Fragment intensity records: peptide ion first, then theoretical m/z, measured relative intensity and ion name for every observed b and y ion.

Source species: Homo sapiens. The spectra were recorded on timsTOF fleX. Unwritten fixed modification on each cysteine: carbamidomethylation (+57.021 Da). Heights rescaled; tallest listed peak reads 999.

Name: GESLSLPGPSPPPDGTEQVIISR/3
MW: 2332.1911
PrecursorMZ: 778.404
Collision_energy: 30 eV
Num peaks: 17
387.187 365 b4
488.319 294 y4
559.296 360 y10^2
587.304 379 b6
587.388 71 y5
607.822 421 y11^2
656.349 341 y12^2
684.356 440 b7
704.875 587 y13^2
715.446 194 y6
741.378 180 b8
796.918 369 y15^2
825.428 436 y16^2
873.955 999 y17^2
925.463 383 b10
1119.568 279 b12
1216.621 346 b13

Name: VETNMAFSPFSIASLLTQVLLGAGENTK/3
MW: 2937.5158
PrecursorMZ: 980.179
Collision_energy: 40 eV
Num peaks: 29
362.203 231 y3
491.246 303 y4
548.267 249 y5
565.314 252 y11^2
575.249 216 b5
615.838 384 y12^2
619.305 420 y6
646.286 69 b6
676.326 999 y7
728.922 258 y14^2
789.410 66 y8
793.355 528 b7
807.957 177 y16^2
864.499 360 y17^2
880.387 198 b8
902.494 420 y9
977.440 174 b9
1001.563 297 y10
1030.075 30 y20^2
1073.591 315 y21^2
1129.621 162 y11
1147.126 273 y22^2
1182.644 153 y23^2
1230.669 165 y12
1305.186 213 y25^2
1343.753 120 y13
1395.661 33 b13
1456.837 114 y14
1482.693 87 b14

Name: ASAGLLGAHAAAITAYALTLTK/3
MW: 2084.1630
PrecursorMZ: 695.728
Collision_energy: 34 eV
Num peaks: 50
248.160 121 y2
287.135 81 b4
361.245 38 y3
389.714 97 b9^2
400.219 324 b5
405.242 166 y7^2
425.233 118 b10^2
460.751 145 b11^2
462.292 226 y4
491.284 407 y9^2
496.270 274 b12^2
513.303 286 b6
547.826 133 y10^2
552.812 126 b13^2
570.325 94 b7
575.376 309 y5
603.336 399 b14^2
638.854 114 b15^2
641.362 70 b8
646.413 618 y6
654.382 67 y13^2
720.386 145 b16^2
722.912 97 y14^2
755.904 77 b17^2
758.430 171 y15^2
778.421 145 b9
786.941 598 y16^2
809.477 999 y7
812.446 107 b18^2
843.483 462 y17^2
849.458 230 b10
862.970 73 b19^2
880.514 288 y8
900.025 436 y18^2
919.512 93 b20^2
920.495 202 b11
928.536 393 y19^2
964.054 648 y20^2
970.036 115 b21^2
981.562 487 y9
991.532 668 b12
1007.570 178 y21^2
1094.646 114 y10
1104.616 175 b13
1165.683 126 y11
1205.664 118 b14
1236.720 66 y12
1276.701 79 b15
1307.757 73 y13
1444.816 31 y14

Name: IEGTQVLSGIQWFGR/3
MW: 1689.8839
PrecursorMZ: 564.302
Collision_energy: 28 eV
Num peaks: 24
232.140 106 y2
300.155 99 b3
347.177 145 y5^2
379.209 106 y3
401.203 113 b4
403.719 146 y6^2
475.746 127 y8^2
529.262 121 b5
532.288 90 y9^2
565.288 999 y4
628.330 590 b6
693.347 854 y5
696.375 258 y12^2
741.414 74 b7
789.407 150 y14^2
806.431 80 y6
828.446 146 b8
863.452 612 y7
885.468 394 b9
950.484 716 y8
998.552 123 b10
1063.568 63 y9
1126.610 63 b11
1162.637 38 y10